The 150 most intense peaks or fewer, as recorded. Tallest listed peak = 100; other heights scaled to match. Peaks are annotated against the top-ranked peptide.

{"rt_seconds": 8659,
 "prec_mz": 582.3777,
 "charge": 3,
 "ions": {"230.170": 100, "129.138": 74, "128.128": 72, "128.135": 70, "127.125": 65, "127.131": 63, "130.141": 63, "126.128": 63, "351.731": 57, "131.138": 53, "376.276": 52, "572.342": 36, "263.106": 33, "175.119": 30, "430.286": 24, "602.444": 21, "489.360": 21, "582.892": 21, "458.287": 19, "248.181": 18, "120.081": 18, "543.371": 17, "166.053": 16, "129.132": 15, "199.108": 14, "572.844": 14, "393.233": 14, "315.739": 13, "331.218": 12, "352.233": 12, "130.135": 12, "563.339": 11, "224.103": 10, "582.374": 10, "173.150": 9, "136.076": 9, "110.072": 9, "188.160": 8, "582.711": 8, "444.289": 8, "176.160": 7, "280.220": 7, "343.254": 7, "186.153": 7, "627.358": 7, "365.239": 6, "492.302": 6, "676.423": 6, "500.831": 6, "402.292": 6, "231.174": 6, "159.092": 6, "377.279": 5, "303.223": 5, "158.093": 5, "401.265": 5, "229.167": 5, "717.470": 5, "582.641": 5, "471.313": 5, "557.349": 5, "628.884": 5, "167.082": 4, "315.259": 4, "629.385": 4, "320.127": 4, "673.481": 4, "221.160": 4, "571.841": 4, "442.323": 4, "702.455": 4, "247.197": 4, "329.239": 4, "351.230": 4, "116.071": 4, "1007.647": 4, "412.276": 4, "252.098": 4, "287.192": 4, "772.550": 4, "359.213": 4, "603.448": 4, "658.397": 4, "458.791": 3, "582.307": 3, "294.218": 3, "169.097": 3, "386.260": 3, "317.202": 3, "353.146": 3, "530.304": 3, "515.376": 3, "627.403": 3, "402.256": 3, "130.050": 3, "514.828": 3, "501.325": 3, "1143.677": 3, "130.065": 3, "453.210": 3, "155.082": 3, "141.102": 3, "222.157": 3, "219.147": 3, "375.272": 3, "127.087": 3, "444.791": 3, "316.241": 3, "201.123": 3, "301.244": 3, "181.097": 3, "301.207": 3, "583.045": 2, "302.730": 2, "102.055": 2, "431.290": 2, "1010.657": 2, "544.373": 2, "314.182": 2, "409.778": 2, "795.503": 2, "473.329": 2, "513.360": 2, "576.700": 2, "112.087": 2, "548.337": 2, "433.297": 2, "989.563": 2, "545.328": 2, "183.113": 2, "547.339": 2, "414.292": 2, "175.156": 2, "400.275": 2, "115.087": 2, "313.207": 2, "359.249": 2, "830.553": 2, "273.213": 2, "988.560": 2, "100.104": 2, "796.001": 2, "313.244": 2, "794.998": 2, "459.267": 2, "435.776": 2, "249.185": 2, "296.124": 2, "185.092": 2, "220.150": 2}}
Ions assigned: tag ion at 230.170, tag reporter at 129.138, tag reporter at 128.128, tag reporter at 128.135, tag reporter at 127.125, tag reporter at 127.131, tag reporter at 130.141, tag reporter at 126.128, b2^2 at 351.731, tag reporter at 131.138, y1 at 376.276, b6^2 at 572.342, y3 at 602.444, y2 at 489.360, b4^2 at 458.287, tag reporter at 129.132, b6^2+i at 572.844, b2^2+i at 352.233, tag reporter at 130.135, b6-18^2 at 563.339, p^3 at 582.374, p^3+i at 582.711, b8-18^2 at 676.423, tag ion+i at 231.174, y1+i at 377.279, b3^2 at 401.265, y4 at 717.470, b7^2 at 628.884, b7^2+i at 629.385, b2 at 702.455, y3+i at 603.448, b4^2+i at 458.791, b1^2 at 294.218, b5^2 at 514.828, b6 at 1143.677, p^3+2i at 583.045, p-17^3 at 576.700, y1-17 at 359.249, y5 at 830.553
Peptide: [TMT6plex]-K[TMT6plex]DVNLDLIK[TMT6plex], 99%
Modified residues: a TMT 6/10/11-plex tag on the N-terminus, a TMT 6/10/11-plex tag on K1 and a TMT 6/10/11-plex tag on K9
Chemical formula: C71[13C]12H144N15[15N]3O21
Precursor mass error: +2.6 ppm
Bonds covered: 8 of 8
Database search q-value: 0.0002
Observed mass: 1744.111 Da
Stretches of unproven order: none

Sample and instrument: Sample organism: Emiliania huxleyi. Digestion: trypsin. The instrument was Q Exactive HF, and the fragmentation method was HCD.